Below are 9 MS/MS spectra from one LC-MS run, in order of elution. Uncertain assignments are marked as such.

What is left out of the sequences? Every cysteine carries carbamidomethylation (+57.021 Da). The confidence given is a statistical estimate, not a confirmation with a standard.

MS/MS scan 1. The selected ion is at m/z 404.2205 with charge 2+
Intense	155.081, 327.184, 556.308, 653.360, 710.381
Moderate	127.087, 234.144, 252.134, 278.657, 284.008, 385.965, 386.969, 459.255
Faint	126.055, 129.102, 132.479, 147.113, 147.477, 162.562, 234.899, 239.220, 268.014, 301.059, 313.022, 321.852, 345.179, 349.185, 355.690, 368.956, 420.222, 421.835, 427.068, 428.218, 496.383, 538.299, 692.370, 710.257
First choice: PGPPPQSK
Match probability: 99%
Not ruled out: none
Peaks accounted for: a2 at 127.087 | y1-H2O at 129.102 | y1 at 147.113 | b2 at 155.081 | y2 at 234.144 | b3 at 252.134 | y5++ at 278.657 | y6++ at 327.184 | y3-NH3 at 345.179 | b4 at 349.185 | internal PPPQ at 420.222 | y4 at 459.255 | y5-H2O at 538.299 | y5 at 556.308 | y6 at 653.360 | y7-H2O at 692.370 | y7 at 710.381

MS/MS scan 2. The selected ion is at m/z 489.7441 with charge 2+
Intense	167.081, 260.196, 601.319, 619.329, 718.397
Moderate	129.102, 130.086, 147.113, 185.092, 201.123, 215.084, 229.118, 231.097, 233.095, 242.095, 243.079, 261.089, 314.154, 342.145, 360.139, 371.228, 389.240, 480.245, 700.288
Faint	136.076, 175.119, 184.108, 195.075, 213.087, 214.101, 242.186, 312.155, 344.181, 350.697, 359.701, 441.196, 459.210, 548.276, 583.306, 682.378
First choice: Q(deam)MVETELK
Match probability: 99%
Not ruled out: none
Peaks accounted for: y1-H2O at 129.102 | y1-NH3 at 130.086 | y1 at 147.113 | internal VE-CO at 201.123 | internal ET-H2O at 213.087 | internal VE at 229.118 | internal ET at 231.097 | a2 at 233.095 | y2-H2O at 242.186 | b2-H2O at 243.079 | y2 at 260.196 | b2 at 261.089 | b3-H2O at 342.145 | internal TEL at 344.181 | y6-H2O++ at 350.697 | y6++ at 359.701 | internal ETE at 360.139 | y3-H2O at 371.228 | y3 at 389.240 | internal VETE at 459.210 | y5-H2O at 601.319 | y5 at 619.329 | y6 at 718.397

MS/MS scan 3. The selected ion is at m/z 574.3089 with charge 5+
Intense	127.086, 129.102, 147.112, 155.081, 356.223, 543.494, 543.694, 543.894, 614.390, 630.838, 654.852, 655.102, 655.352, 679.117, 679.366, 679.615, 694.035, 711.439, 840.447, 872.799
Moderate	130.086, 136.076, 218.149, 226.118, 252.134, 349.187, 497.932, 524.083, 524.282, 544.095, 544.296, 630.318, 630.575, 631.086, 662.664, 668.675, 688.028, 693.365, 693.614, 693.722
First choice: PGPPPQSKPNSSFRPPQKDNPPSLVAK
Match probability: 90%
Not ruled out: none
Peaks accounted for: a2 at 127.086 | y1-H2O at 129.102 | y1-NH3 at 130.086 | y1 at 147.112 | b2 at 155.081 | y2 at 218.149 | b3 at 252.134 | b4 at 349.187 | y7++ at 356.223 | y24^5 at 524.083 | y24^5 M+1 at 524.282 | y25^5 at 543.494 | y25^5 M+1 at 543.694 | y25^5 M+2 at 543.894 | y25^5 M+3 at 544.095 | y6 at 614.390 | y7 at 711.439 | y23+++ at 840.447 | y24+++ at 872.799

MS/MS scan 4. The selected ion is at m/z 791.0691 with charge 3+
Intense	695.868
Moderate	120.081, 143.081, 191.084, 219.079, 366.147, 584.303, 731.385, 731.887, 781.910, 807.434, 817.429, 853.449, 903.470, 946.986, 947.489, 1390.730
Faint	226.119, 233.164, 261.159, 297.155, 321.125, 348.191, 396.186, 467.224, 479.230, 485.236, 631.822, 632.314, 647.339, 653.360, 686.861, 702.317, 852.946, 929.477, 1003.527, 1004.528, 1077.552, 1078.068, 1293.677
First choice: SMFLSTAATAPPSSSKPGPPPQSK
Match probability: 99%
Not ruled out: none
Peaks accounted for: imm(F) at 120.081 | internal AA at 143.081 | a2 at 191.084 | b2 at 219.079 | internal PQ at 226.119 | internal FL-CO at 233.164 | internal FL at 261.159 | internal FLS at 348.191 | b3 at 366.147 | b4 at 479.230 | internal PPSSSK at 584.303 | y13++ at 647.339 | y6 at 653.360 | y14-H2O++ at 686.861 | y14++ at 695.868 | y15++ at 731.385 | y15++ M+1 at 731.887 | y16++ at 781.910 | y8 at 807.434 | y17++ at 817.429 | y18++ at 852.946 | y18++ M+1 at 853.449 | y19++ at 903.470 | y20++ at 946.986 | y20++ M+1 at 947.489 | y21++ at 1003.527 | y13 at 1293.677 | y14 at 1390.730

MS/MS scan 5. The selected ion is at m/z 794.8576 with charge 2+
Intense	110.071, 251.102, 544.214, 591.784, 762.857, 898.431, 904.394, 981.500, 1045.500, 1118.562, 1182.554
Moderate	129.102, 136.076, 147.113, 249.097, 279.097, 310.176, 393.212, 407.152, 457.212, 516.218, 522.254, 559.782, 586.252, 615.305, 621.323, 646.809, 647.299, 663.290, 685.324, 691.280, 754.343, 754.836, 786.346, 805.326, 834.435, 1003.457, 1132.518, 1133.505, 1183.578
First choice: DYQHFNVVEM(ox)YK
Match probability: 99%
Not ruled out: none
Peaks accounted for: imm(H) at 110.071 | y1-H2O at 129.102 | imm(Y) at 136.076 | y1 at 147.113 | a2 at 251.102 | b2 at 279.097 | y2 at 310.176 | y3-CH4SO at 393.212 | b3 at 407.152 | y3 at 457.212 | a4 at 516.218 | y4-CH4SO at 522.254 | b4 at 544.214 | y9-CH4SO++ at 559.782 | y4 at 586.252 | y9++ at 591.784 | y5-CH4SO at 621.323 | y10-H2O++ at 646.809 | y10-NH3++ at 647.299 | a5 at 663.290 | y5 at 685.324 | b5 at 691.280 | parent-CH4SO++ at 762.857 | parent-NH3++ at 786.346 | b6 at 805.326 | y7-CH4SO at 834.435 | y7 at 898.431 | b7 at 904.394 | y8-CH4SO at 981.500 | b8 at 1003.457 | y8 at 1045.500 | y9-CH4SO at 1118.562 | b9 at 1132.518 | y9 at 1182.554

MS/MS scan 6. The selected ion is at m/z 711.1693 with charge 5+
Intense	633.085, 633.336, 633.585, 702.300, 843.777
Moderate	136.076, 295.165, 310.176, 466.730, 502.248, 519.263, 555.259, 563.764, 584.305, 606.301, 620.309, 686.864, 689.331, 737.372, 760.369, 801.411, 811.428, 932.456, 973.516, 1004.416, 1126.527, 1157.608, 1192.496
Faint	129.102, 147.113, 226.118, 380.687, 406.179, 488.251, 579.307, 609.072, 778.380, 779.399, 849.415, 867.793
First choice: (ac)-SMFLSTAATAPPSSSKPGPPPQSKPNSSFRPPQK
Match probability: 60%
Not ruled out: anything else - 40%
Peaks accounted for: y1-H2O at 129.102 | y1 at 147.113 | y10++ at 579.307 | internal PPSSSK at 584.305 | y12++ at 686.864 | y23+++ at 811.428 | y24+++ at 843.777 | y18++ at 973.516 | y10 at 1157.608

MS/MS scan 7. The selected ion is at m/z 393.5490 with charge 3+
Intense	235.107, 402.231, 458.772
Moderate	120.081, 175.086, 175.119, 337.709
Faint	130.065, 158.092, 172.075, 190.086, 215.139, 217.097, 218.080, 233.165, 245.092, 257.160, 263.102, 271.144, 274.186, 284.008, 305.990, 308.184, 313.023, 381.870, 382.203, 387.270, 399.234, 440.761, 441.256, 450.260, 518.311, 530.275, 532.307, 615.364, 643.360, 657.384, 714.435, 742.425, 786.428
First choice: DFLERMLVR
Match probability: 99%
Not ruled out: none
Peaks accounted for: imm(F) at 120.081 | y1-NH3 at 158.092 | y1 at 175.119 | a2 at 235.107 | b2-H2O at 245.092 | y2-NH3 at 257.160 | b2 at 263.102 | y2 at 274.186 | y5++ at 337.709 | y3 at 387.270 | internal LER at 399.234 | y6++ at 402.231 | y7-NH3++ at 450.260 | y7++ at 458.772 | y4 at 518.311 | internal LERM at 530.275 | y8++ at 532.307 | y5-NH3 at 657.384 | y6-NH3 at 786.428

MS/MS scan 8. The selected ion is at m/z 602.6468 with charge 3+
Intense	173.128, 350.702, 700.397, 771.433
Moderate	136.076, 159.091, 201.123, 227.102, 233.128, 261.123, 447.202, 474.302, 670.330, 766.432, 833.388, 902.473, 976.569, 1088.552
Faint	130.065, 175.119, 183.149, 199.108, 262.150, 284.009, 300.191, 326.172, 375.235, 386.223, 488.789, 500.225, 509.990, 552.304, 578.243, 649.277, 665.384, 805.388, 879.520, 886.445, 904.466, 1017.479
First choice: SLVGTPYWMAPEVISR
Match probability: 99%
Not ruled out: none
Peaks accounted for: imm(Y) at 136.076 | imm(W) at 159.091 | a2 at 173.128 | y1 at 175.119 | internal TP at 199.108 | b2 at 201.123 | internal PE at 227.102 | internal PY-CO at 233.128 | internal PY at 261.123 | y2 at 262.150 | b3 at 300.191 | internal PEV at 326.172 | y6++ at 350.702 | y3 at 375.235 | y7++ at 386.223 | internal PYW at 447.202 | y4 at 474.302 | internal PYWM at 578.243 | internal PYWMA at 649.277 | y6 at 700.397 | y7 at 771.433 | b8-H2O at 886.445 | y8 at 902.473 | b9-H2O at 1017.479 | y9 at 1088.552

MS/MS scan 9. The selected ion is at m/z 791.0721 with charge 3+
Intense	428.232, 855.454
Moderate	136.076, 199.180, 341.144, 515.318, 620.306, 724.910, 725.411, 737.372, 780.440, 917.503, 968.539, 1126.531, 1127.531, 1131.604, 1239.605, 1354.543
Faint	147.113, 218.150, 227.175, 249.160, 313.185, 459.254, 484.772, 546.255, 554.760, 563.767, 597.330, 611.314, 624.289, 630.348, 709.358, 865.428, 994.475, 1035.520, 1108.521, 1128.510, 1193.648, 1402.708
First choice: TWHAQISTSNLYLPQDPTVAK with an M+1 precursor
Match probability: 90%
Not ruled out: none
Peaks accounted for: imm(Y) at 136.076 | y1 at 147.113 | y2 at 218.150 | y5-H2O++ at 249.160 | internal AQI at 313.185 | internal PQD at 341.144 | y8++ at 428.232 | y9++ at 484.772 | y5 at 515.318 | b10-H2O++ at 554.760 | b10++ at 563.767 | b11++ at 620.306 | b5 at 624.289 | y6 at 630.348 | b6 at 737.372 | y8 at 855.454 | y9 at 968.539 | b9-H2O at 994.475 | b10-H2O at 1108.521 | b10 at 1126.531 | b10 M+1 at 1127.531 | y10 at 1131.604 | b11 at 1239.605

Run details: Sample source (organism): Homo sapiens. The sample was digested using trypsin. The spectra were recorded with HCD fragmentation.